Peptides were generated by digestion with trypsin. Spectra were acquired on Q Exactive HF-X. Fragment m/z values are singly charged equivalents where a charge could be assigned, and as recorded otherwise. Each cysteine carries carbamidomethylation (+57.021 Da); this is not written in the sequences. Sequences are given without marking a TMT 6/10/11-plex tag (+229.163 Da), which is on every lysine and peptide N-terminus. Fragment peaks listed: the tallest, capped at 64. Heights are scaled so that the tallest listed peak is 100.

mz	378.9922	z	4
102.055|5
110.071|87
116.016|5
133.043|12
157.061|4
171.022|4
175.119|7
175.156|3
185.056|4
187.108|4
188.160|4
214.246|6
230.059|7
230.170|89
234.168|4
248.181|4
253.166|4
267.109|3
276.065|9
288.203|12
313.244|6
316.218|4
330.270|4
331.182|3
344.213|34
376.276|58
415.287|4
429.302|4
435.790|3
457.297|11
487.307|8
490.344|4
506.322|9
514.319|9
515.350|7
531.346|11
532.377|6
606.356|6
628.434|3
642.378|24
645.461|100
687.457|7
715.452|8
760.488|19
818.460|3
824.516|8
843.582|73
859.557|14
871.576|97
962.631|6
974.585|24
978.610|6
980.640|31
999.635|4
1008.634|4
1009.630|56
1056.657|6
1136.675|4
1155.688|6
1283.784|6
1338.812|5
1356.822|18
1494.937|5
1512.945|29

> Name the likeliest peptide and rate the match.
NLGKHEK (near certain)

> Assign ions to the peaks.
102.055 (immonium E) | 110.071 (immonium H) | 230.170 (intact tag) | 253.166 (y2(2+)) | 316.218 (a1) | 344.213 (b1) | 376.276 (y1) | 429.302 (a2) | 457.297 (b2) | 487.307 (y2-18) | 514.319 (b3) | 642.378 (y3) | 843.582 (a4) | 871.576 (b4) | 980.640 (a5) | 999.635 (y4) | 1008.634 (b5) | 1056.657 (y5) | 1512.945 (prec)

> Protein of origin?
Creatine kinase B-type (CKB, P12277), residues 301 to 307.

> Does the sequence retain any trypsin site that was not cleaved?
1 missed: after K4.

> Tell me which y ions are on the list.
y1, y2, y3, y4 and y5.